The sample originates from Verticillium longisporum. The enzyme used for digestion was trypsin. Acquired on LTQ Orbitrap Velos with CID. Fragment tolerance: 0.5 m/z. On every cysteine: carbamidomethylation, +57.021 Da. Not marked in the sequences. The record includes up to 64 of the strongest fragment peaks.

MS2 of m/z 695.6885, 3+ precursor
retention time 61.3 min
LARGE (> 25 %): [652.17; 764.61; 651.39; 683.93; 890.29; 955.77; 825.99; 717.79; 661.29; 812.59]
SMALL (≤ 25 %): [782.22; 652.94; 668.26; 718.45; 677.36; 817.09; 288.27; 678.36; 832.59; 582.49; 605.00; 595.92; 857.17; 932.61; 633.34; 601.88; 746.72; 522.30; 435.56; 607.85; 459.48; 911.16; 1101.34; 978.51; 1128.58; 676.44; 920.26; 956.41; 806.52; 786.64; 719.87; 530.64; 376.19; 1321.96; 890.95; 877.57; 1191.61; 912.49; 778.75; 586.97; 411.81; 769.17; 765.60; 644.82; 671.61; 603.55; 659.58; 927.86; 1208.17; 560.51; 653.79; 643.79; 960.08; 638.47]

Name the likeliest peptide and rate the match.
VFSQSPSTDSATLIESFLR
Confidence: almost certain, 99%

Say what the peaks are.
y2 (288.27), y3 (435.56), y4 (522.30), y5 (651.39), y6 (764.61), y7 (877.57), y8 (978.51), y14^2 (769.17), y15^2 (812.59), y17^2 (920.26), b12^2 (605.00), b13^2 (661.29), b14^2 (717.79), b16^2 (825.99), b18^2 (955.77), y5-H2O (633.34), y17-H2O^2 (911.16), b12-NH3 (1191.61), b12-H2O^2 (595.92), b16-H2O^2 (817.09), b17-H2O^2 (890.29), a8 (806.52), y6 iso1 (765.60)